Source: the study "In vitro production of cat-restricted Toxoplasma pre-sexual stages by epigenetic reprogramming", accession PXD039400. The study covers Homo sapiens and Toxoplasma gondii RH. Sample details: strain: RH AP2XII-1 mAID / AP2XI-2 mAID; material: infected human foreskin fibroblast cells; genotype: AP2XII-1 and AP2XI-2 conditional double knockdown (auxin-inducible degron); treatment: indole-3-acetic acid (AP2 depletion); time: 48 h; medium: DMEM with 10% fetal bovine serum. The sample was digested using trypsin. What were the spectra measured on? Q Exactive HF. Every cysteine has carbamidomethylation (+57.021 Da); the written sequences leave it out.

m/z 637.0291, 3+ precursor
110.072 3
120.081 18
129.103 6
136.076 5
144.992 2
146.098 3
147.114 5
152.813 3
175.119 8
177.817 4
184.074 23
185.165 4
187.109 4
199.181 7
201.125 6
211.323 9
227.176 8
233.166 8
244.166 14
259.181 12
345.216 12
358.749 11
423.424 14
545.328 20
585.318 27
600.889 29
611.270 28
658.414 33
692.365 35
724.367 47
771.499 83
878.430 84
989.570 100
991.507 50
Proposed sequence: KESFSLADIFLLLSTPK, probability 99%
Modified residues: none
Chemical formula: C90H145N19O26
Calculated mass: 1908.0608 Da
Error: +2.4 ppm
Explained intensity: 53%
Bonds covered: 9 of 16
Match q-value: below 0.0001
Source protein: RNA polymerase II accessory factor CDC73 (BN1205_107660, B6KRB0)
Protein positions: 101-117
Organism: Toxoplasma gondii
Order not shown by the fragments: K1-L6, A7-D8, L13-S14
What each peak is: F immonium 120.081 | y1-H2O 129.103 | y1 147.114 | internal-LL-CO 199.181 | internal-SL 201.125 | internal-LL 227.176 | y2 244.166 | y3 345.216 | y5 545.328 | y6 658.414 | b6 692.365 | y7 771.499 | b8 878.430 | b9 991.507